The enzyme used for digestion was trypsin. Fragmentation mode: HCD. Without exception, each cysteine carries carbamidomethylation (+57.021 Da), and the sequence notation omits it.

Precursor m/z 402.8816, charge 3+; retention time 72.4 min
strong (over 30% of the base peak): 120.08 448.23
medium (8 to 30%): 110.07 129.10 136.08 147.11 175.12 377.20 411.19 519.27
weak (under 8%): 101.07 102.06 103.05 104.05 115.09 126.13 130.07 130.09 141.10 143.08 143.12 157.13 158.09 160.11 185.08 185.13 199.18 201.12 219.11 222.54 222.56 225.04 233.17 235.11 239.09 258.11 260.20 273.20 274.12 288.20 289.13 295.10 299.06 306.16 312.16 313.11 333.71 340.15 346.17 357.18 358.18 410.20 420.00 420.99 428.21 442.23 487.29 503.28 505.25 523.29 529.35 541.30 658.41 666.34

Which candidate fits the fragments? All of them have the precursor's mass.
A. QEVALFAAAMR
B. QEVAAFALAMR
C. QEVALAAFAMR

QEVALFAAAMR, listed as A. The b and y ions that match come to 10 for A, 6 for B and 8 for C.

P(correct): 99%
Peak identities:
y1 175.12
y2 306.16
y3 377.20
y4 448.23
y5 519.27
y6 666.34
b2 258.11
b3 357.18
b4 428.21
b5 541.30
y1-NH3 158.09
y2-NH3 289.13
b3-NH3 340.15
b4-H2O 410.20
b4-NH3 411.19
b5-H2O 523.29
a1 101.07
int. AA-CO 115.09
int. AA 143.08
int. AL-CO 157.13
int. AL 185.13
int. FA 219.11
E immonium 102.06
M immonium 104.05
F immonium 120.08